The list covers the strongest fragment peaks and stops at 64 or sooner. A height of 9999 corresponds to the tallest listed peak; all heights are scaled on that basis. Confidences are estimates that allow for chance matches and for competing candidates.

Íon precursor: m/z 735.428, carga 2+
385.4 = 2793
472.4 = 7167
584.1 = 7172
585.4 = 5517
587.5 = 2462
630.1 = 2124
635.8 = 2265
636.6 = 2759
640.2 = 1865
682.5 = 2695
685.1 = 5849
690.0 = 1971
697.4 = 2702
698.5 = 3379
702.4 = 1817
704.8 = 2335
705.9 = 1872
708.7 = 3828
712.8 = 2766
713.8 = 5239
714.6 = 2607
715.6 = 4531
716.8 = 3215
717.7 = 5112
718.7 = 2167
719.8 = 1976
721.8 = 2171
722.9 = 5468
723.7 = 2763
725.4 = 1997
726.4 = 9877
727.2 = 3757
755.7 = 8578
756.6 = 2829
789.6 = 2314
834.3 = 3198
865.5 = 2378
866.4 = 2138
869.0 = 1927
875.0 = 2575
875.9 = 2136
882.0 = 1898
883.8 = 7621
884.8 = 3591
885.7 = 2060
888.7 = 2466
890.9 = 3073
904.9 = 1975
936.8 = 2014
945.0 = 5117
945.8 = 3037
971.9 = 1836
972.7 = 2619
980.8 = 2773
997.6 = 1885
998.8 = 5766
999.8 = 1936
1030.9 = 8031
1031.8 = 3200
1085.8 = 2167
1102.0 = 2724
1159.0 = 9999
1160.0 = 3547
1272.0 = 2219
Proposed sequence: TPIGAFQGLLSPLR
P(correct): 0.99
Formula: C68H112N18O18; Theoretical neutral mass: 1468.8402 Da; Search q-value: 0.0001; Measured neutral mass: 1468.841 Da
Explained peaks: y_3 at 385.4 | y_4 at 472.4 | b_6 at 587.5 | y_12²⁺ at 636.6 | y_13²⁺ at 685.1 | y_6 at 698.5 | b_7 at 715.6 | prec-H2O²⁺ at 726.4 | y_7 at 755.7 | y_7 M+1 at 756.6 | y_8 at 883.8 | y_8 M+1 at 884.8 | b_10-H2O at 980.8 | b_10 at 998.8 | b_10 M+1 at 999.8 | y_9 at 1030.9 | y_9 M+1 at 1031.8 | b_11 at 1085.8 | y_10 at 1102.0 | y_11 at 1159.0 | y_11 M+1 at 1160.0 | y_12 at 1272.0

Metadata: The sample was prepared from Selaginella moellendorffii. Sample conditions: run type: fraction series; material: green tissue; extract: native protein extract, size exclusion chromatography; fraction: SEC fraction 26. Enzymatic digestion was performed using trypsin. Spectrometer: Orbitrap Fusion Lumos. Low-resolution MS/MS; allow 0.5 m/z on fragment masses.